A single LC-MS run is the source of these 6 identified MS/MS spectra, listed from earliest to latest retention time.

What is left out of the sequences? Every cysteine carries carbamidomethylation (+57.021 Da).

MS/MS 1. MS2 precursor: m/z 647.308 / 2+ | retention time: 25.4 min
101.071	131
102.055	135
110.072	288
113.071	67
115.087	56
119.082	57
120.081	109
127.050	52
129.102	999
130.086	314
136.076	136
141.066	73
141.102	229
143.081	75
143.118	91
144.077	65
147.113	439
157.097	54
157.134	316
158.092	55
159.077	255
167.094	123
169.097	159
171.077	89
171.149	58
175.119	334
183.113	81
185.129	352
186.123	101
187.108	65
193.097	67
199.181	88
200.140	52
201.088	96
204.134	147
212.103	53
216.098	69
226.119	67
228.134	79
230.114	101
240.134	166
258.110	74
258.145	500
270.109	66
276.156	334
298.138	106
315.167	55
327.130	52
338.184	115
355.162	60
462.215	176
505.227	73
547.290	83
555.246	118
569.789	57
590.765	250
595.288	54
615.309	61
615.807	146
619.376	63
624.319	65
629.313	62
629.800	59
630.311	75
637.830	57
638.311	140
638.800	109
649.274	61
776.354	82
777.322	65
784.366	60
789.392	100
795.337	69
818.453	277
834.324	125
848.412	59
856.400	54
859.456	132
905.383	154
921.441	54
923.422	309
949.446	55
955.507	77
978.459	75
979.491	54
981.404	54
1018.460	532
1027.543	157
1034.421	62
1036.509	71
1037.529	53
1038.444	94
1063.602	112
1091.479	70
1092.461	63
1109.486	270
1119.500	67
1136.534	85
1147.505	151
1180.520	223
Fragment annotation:
- 147.113: y(1) +K
- 276.156: y(2) +E
- 505.227: y(4) +ND
- 776.354: y(6) +RD
- 923.422: y(7) +F
- 462.215: y(7)^2
- 1038.444: y(8) +D
- 1109.486: y(9) +A
- 555.246: y(9)^2
- 1180.520: y(10) +A
- 590.765: y(10)^2
- 185.129: b(2) +IA
- 789.392: b(7)
- 1018.460: b(9) +ND
- 1147.505: b(10) +E
- 129.102: y(1)-18
- 130.086: y(1)-17
- 258.145: y(2)-18
- 1091.479: y(9)-18
- 1092.461: y(9)-17
- 157.134: a(2)
- 1119.500: a(10)
- 638.800: prec-17^2
- 258.110: int(AAD)
- 102.055: imm E
- 120.081: imm F
Peptide: IAADFRDNDEK [near certain, 99%]
Elemental formula: C54H84N16O21
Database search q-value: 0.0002
Observed mass: 1292.601 Da
Order taken from the database: R6-D7, N8-D9

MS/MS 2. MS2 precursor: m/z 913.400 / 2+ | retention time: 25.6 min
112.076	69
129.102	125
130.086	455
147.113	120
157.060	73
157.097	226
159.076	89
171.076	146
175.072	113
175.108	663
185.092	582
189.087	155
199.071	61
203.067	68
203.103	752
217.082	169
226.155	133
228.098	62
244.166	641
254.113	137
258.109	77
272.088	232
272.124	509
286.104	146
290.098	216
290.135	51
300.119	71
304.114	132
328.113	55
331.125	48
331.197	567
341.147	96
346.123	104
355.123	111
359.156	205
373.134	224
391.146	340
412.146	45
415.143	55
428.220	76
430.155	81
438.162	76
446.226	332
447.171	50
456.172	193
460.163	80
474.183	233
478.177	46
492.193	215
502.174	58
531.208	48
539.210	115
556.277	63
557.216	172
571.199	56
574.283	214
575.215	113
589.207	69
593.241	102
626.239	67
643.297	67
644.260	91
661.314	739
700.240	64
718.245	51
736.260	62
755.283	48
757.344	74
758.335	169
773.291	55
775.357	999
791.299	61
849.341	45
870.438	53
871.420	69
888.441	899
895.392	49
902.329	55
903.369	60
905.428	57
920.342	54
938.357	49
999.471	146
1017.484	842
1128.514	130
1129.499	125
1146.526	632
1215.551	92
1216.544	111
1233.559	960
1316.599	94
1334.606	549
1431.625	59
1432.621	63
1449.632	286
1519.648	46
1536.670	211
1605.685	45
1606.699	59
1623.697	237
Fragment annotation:
- 147.113: y(1) +K
- 244.166: y(2) +P
- 331.197: y(3) +S
- 446.226: y(4) +D
- 574.283: y(5) +Q
- 661.314: y(6) +S
- 775.357: y(7) +N
- 888.441: y(8) +L
- 1017.484: y(9) +E
- 1146.526: y(10) +E
- 1233.559: y(11) +S
- 1334.606: y(12) +T
- 1449.632: y(13) +D
- 1536.670: y(14) +S
- 1623.697: y(15) +S
- 203.103: b(2) +TT
- 290.135: b(3) +S
- 492.193: b(5) +SD
- 593.241: b(6) +T
- 938.357: b(9) +SEE
- 129.102: y(1)-18
- 130.086: y(1)-17
- 226.155: y(2)-18
- 556.277: y(5)-18
- 757.344: y(7)-18
- 758.335: y(7)-17
- 870.438: y(8)-18
- 871.420: y(8)-17
- 999.471: y(9)-18
- 1128.514: y(10)-18
- 1129.499: y(10)-17
- 1215.551: y(11)-18
- 1316.599: y(12)-18
- 1431.625: y(13)-18
- 1519.648: y(14)-17
- 1605.685: y(15)-18
- 185.092: b(2)-18
- 272.124: b(3)-18
- 359.156: b(4)-18
- 474.183: b(5)-18
- 791.299: b(8)-18
- 920.342: b(9)-18
- 175.108: a(2)
- 157.060: int(SS-18)
- 171.076: int(TS-18)
- 175.072: int(SS)
- 189.087: int(TS)
- 199.071: int(DT-18)
- 203.067: int(SD)
- 217.082: int(DT)
- 272.088: int(SSD-18)
- 286.104: int(SDT-18)
- 290.098: int(SSD)
- 300.119: int(DSP)
- 304.114: int(SDT)
- 328.113: int(SEE-18)
- 331.125: int(SQD)
- 346.123: int(SEE)
- 391.146: int(TSSD)
- 447.171: int(TSEE)
- 1216.544: y(11)-18 13C
- 1432.621: y(13)-18 13C
- 1606.699: y(15)-18 13C
Peptide: TTSSDTSEELNSQDSPK [near certain, 99%]
Elemental formula: C71H116N20O36
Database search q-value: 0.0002
Species: Equus caballus
Observed mass: 1824.785 Da
Order taken from the database: none

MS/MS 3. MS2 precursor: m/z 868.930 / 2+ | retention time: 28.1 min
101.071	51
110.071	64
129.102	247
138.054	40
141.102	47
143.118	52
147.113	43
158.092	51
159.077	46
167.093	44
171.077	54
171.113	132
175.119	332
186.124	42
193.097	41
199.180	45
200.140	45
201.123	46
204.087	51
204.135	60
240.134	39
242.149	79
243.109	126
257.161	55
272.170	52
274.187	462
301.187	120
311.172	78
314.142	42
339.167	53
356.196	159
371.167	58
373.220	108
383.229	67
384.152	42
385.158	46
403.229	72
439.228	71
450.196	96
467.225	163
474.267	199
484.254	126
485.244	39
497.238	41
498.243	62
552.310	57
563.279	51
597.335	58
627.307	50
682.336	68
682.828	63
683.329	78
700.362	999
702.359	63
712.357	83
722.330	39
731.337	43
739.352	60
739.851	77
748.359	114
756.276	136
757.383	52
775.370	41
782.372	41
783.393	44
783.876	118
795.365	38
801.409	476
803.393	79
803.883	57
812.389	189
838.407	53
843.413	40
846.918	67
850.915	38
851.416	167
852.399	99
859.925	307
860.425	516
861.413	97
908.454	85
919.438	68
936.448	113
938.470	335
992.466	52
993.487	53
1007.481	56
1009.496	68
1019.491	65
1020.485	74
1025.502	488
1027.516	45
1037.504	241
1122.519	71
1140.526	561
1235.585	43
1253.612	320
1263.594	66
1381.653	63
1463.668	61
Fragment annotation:
- 175.119: y(1) +R
- 274.187: y(2) +V
- 403.229: y(3) +E
- 474.267: y(4) +A
- 700.362: y(6) +PE
- 801.409: y(7) +T
- 938.470: y(8) +H
- 1025.502: y(9) +S
- 1140.526: y(10) +D
- 1253.612: y(11) +L
- 627.307: y(11)^2
- 748.359: y(13)^2 +NQ
- 783.876: y(14)^2 +A
- 812.389: y(15)^2 +G
- 171.113: b(2) +LG
- 242.149: b(3) +A
- 356.196: b(4) +N
- 484.254: b(5) +Q
- 597.335: b(6) +L
- 712.357: b(7) +D
- 936.448: b(9) +SH
- 1037.504: b(10) +T
- 1263.594: b(12) +PE
- 1463.668: b(14) +AE
- 158.092: y(1)-17
- 257.161: y(2)-17
- 683.329: y(6)-17
- 783.393: y(7)-18
- 1007.481: y(9)-18
- 1122.519: y(10)-18
- 682.336: y(12)-18^2
- 682.828: y(12)-17^2
- 739.352: y(13)-18^2
- 739.851: y(13)-17^2
- 775.370: y(14)-17^2
- 803.883: y(15)-17^2
- 339.167: b(4)-17
- 467.225: b(5)-17
- 782.372: b(8)-17
- 1019.491: b(10)-18
- 143.118: a(2)
- 908.454: a(9)
- 859.925: prec-18^2
- 860.425: prec-17^2
- 243.109: int(NQ)
- 371.167: int(GANQ)
- 101.071: imm Q
- 110.071: imm H
- 1020.485: b(10)-18 13C
Peptide: LGANQLDSHTPEAEVR [near certain, 99%]
Elemental formula: C72H117N23O27
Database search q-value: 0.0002
Species: Equus caballus
Observed mass: 1735.845 Da
Order taken from the database: P11-E12

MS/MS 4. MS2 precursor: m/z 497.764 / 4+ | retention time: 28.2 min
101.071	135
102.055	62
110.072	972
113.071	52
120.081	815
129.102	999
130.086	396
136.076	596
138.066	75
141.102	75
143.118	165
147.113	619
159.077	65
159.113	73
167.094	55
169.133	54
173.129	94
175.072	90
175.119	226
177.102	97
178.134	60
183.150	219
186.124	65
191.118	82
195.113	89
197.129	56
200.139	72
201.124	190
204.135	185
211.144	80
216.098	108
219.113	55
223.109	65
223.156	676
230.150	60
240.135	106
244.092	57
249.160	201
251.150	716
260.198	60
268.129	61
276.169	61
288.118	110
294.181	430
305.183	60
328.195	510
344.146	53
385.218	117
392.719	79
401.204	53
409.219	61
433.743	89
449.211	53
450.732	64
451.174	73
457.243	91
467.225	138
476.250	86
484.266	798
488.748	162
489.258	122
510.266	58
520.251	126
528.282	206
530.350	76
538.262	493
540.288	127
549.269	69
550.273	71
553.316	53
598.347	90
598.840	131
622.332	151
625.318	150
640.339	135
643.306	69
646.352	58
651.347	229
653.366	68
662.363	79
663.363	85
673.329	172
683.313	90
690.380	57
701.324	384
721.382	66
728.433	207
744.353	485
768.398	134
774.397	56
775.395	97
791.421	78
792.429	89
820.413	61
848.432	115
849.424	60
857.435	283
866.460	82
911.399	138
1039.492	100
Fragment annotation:
- 147.113: y(1) +K
- 911.399: y(7)
- 1039.492: y(8) +K
- 520.251: y(8)^2
- 625.318: y(10)^2 +PL
- 328.195: b(3) +KQA
- 385.218: b(4) +G
- 640.339: b(7) +PAS
- 129.102: y(1)-18
- 130.086: y(1)-17
- 857.435: y(16)-18^2
- 240.135: b(2)-17
- 120.081: b(2)-18^2
- 622.332: b(7)-18
- 848.432: b(16)-17^2
- 101.071: imm Q
- 102.055: imm E
Peptide: KQAGPASVPLKTEEEFEK [very likely, 90%]; alternatively KQAGPASVPLKTEEEEFK [long shot, 5%]
The peaks leave doubt about the order of one residue pair.
Elemental formula: C88H142N22O30
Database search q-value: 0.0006
Observed mass: 1987.027 Da
Order taken from the database: K1-A3, P5-S7, P9-L10, T12-E17
Probable second peptide in the scan: HLTDAYFK/2 at m/z 497.75, with b(2) 251.150, y(2) 294.181, y(3) 457.243, b(4) 467.225, y(4) 528.282, b(5) 538.262, y(5) 643.306, b(6) 701.324, y(6) 744.353

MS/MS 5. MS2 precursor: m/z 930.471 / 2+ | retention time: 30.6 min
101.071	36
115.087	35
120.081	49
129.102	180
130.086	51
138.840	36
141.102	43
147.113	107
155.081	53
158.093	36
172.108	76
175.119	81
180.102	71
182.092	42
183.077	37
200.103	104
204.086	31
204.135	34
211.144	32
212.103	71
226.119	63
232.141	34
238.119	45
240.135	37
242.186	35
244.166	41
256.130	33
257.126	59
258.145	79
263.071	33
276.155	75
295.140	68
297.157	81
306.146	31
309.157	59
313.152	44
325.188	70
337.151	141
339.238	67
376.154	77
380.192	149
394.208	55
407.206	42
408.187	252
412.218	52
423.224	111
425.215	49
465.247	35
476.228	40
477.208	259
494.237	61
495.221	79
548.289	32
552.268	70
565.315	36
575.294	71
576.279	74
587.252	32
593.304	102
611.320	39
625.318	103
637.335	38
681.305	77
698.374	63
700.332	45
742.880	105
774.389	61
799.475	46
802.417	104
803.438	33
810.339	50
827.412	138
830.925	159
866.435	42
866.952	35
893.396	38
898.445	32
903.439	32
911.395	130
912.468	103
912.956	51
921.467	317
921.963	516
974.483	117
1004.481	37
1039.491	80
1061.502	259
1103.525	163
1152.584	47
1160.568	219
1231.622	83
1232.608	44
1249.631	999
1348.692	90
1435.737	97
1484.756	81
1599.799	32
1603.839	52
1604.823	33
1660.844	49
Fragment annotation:
- 147.113: y(1) +K
- 276.155: y(2) +E
- 423.224: y(3) +F
- 552.268: y(4) +E
- 681.305: y(5) +E
- 810.339: y(6) +E
- 911.395: y(7) +T
- 1039.491: y(8) +K
- 1152.584: y(9) +L
- 1249.631: y(10) +P
- 625.318: y(10)^2
- 1348.692: y(11) +V
- 1435.737: y(12) +S
- 1603.839: y(14) +PA
- 802.417: y(14)^2
- 1660.844: y(15) +G
- 830.925: y(15)^2
- 866.435: y(16)^2 +A
- 200.103: b(2) +QA
- 257.126: b(3) +G
- 425.215: b(5) +PA
- 611.320: b(7) +SV
- 129.102: y(1)-18
- 130.086: y(1)-17
- 258.145: y(2)-18
- 893.396: y(7)-18
- 1231.622: y(10)-18
- 1232.608: y(10)-17
- 182.092: b(2)-18
- 183.077: b(2)-17
- 337.151: b(4)-17
- 407.206: b(5)-18
- 408.187: b(5)-17
- 494.237: b(6)-18
- 495.221: b(6)-17
- 593.304: b(7)-18
- 803.438: b(9)-18
- 101.071: a(1)
- 172.108: a(2)
- 921.467: prec-18^2
- 921.963: prec-17^2
- 155.081: int(GP)
- 211.144: int(PL)
- 226.119: int(AGP)
- 238.119: int(PAS-18)
- 242.186: int(LK)
- 256.130: int(PAS)
- 297.157: int(AGPA)
- 313.152: int(GPAS)
- 339.238: int(PLK)
- 698.374: int(PLKTEE)
- 120.081: imm F
Peptide: QAGPASVPLKTEEEFEK [near certain, 99%]
Elemental formula: C82H130N20O29
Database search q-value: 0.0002
Observed mass: 1858.927 Da
Order taken from the database: P4-A5

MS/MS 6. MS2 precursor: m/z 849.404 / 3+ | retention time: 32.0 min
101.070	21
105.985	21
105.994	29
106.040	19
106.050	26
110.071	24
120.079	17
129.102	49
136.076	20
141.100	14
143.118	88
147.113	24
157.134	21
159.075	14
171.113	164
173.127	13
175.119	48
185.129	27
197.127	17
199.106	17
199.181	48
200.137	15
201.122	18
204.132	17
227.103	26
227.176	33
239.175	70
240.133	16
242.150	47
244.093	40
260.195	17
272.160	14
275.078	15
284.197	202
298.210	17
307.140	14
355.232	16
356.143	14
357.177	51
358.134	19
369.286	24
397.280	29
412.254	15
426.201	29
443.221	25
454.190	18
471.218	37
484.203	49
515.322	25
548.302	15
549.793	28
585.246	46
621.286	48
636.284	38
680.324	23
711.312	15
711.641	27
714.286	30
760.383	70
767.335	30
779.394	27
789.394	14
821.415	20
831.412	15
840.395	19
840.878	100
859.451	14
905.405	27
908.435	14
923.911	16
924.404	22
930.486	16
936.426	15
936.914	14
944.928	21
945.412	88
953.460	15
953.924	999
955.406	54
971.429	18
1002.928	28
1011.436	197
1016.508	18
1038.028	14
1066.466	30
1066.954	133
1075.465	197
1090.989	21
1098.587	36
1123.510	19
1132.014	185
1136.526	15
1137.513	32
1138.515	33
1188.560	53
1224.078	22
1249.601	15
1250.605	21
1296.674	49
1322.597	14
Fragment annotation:
- 175.119: y(1) +R
- 585.246: y(4) +YCS
- 714.286: y(5) +E
- 971.429: y(7) +KE
- 621.286: y(9)^2 +NR
- 767.335: y(11)^2 +YE
- 840.878: y(12)^2 +F
- 905.405: y(13)^2 +E
- 953.924: y(14)^2 +P
- 1011.436: y(15)^2 +D
- 1075.465: y(16)^2 +Q
- 1132.014: y(17)^2 +L
- 1188.560: y(18)^2 +I
- 1224.078: y(19)^2 +A
- 171.113: b(2) +VA
- 284.197: b(3) +I
- 397.280: b(4) +L
- 944.928: y(14)-18^2
- 945.412: y(14)-17^2
- 1002.928: y(15)-17^2
- 1066.466: y(16)-18^2
- 1066.954: y(16)-17^2
- 1123.510: y(17)-17^2
- 779.394: b(13)-18^2
- 143.118: a(2)
- 369.286: a(4)
- 157.134: int(AI-28)
- 185.129: int(AI)
- 199.106: int(PE-28)
- 199.181: int(IL-28)
- 227.103: int(PE)
- 227.176: int(IL)
- 242.150: int(LQ)
- 244.093: int(QD)
- 298.210: int(AIL)
- 355.232: int(ILQ)
- 357.177: int(LQD)
- 101.070: imm Q
- 120.079: imm F
- 136.076: imm Y
Peptide: VAILQDPEFYENRKEEYCSR [near certain, 99%]
Elemental formula: C111H168N30O37S
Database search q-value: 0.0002
Species: Equus caballus
Observed mass: 2545.190 Da
Order taken from the database: Y10-E11, N12-R13, K14-E15, Y17-S19

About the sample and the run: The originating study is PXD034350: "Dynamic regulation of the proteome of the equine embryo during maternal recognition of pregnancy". The sample is from Equus caballus. Embryo samples concentrated on 10K Amicon filters, short SDS-PAGE, in-gel reduction, alkylation, LysC and trypsin digestion; nano-LC on a 50 cm C18 EasySpray column coupled to a Q Exactive HF-X, data-dependent acquisition, MaxQuant analysis. Conditions of this sample: material: embryo (conceptus). The peptides result from digestion with trypsin. Method used for fragmentation: HCD.